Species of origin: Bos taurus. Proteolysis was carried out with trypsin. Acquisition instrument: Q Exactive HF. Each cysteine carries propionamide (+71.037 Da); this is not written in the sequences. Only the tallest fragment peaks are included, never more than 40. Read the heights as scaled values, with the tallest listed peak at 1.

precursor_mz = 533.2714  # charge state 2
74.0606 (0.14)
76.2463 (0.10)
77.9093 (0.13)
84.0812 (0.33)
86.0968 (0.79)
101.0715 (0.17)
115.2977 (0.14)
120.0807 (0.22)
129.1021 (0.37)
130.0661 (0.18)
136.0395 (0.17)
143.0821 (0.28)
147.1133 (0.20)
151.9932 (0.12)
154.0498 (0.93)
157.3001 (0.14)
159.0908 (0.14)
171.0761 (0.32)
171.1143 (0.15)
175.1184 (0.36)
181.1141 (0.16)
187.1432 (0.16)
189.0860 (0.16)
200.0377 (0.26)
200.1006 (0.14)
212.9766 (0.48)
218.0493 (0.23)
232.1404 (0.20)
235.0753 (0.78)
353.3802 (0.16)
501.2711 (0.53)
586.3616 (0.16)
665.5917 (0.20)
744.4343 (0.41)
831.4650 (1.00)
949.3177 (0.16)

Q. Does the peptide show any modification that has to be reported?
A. Yep: oxidation on M2.

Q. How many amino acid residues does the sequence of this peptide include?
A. It has 10 residues.

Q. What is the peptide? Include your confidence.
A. SM(ox)SGTIQLGR
Confidence: 0.99

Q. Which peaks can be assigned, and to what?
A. 74.0606 = T immonium, 86.0968 = L/I immonium, 101.0715 = Q immonium, 171.0761 = b2-CH4SO, 175.1184 = y1, 232.1404 = y2, 235.0753 = b2, 501.2711 = precursor-CH4SO^2, 586.3616 = y5, 744.4343 = y7, 831.4650 = y8

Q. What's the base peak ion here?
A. The m/z 831.4650 peak is y8, meaning the last 8 residues (SGTIQLGR), charge 1+.

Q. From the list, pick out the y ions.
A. y1, y2, y5, y7 and y8.

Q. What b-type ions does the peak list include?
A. b2.